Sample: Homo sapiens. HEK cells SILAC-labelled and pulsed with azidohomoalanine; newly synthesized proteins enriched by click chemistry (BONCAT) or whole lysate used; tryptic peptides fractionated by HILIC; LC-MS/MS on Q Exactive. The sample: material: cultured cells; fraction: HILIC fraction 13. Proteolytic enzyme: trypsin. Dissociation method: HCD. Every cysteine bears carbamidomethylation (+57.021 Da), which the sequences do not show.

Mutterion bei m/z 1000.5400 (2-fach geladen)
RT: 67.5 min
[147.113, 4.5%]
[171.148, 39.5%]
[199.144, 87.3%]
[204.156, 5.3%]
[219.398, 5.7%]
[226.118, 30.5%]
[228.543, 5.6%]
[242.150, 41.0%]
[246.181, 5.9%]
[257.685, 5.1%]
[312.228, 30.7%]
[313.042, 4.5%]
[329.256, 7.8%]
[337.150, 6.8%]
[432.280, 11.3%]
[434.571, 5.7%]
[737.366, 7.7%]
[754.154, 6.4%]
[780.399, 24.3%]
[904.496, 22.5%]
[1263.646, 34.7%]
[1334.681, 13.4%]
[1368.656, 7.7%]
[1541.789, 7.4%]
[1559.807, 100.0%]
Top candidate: VVLQPQAGSSQGASSGLSVVK with an M+1 precursor (toss-up, 50%); VVLQ[Deamidated]PQAGSSQGASSGLSVVK (toss-up, 40%)
Protein's organism: Homo sapiens
Peaks accounted for, assuming the first:
147.113: y1
246.181: y2
432.280: y4
904.496: y10
1263.646: y14
1334.681: y15
1559.807: y17
780.399: y17++
199.144: b2
312.228: b3
1541.789: y17-H2O
171.148: a2
226.118: internal QP
242.150: internal LQ